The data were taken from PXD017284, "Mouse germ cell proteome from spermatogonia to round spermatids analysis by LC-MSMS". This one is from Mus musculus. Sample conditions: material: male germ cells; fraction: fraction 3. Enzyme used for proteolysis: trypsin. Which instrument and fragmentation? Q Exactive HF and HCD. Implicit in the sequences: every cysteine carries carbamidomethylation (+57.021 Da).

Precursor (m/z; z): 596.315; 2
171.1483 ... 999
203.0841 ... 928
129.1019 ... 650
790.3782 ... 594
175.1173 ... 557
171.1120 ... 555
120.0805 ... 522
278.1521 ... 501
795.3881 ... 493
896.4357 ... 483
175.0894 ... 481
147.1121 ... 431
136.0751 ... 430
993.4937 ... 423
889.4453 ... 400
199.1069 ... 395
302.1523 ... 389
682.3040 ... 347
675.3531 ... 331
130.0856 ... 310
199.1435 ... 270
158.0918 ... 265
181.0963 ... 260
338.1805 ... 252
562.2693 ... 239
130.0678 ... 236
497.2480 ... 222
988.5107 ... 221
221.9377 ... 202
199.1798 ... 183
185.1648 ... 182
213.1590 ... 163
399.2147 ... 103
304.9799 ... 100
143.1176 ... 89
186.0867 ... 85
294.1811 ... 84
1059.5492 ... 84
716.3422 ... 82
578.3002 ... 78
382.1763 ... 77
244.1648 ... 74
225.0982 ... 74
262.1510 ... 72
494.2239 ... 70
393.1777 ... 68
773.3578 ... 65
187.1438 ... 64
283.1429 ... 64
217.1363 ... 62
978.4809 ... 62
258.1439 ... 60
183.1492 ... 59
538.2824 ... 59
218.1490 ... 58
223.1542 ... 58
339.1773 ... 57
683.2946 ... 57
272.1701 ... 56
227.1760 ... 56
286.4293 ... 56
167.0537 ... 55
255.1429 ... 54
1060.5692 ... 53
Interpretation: VVPTLSTTDMK
Confidence in the match: 0.99
Bond coverage: 8 of 10
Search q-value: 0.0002
Protein match: Nuclear factor related to kappa-B-binding protein (Nfrkb, Q6PIJ4)
Protein positions: 235-245
Protein's organism: Mus musculus
Neutral mass: 1190.615 Da
Residues the ladder does not order: S6-T7
Assignments: a_2 at 171.1483, y_1-H2O at 129.1019, y_2 at 278.1521, y_7 at 795.3881, y_8 at 896.4357, y_1 at 147.1121, y_9 at 993.4937, y_6 at 682.3040, y_1-NH3 at 130.0856, b_2 at 199.1435, y_9 2+ at 497.2480, y_4 at 494.2239, y_3 at 393.1777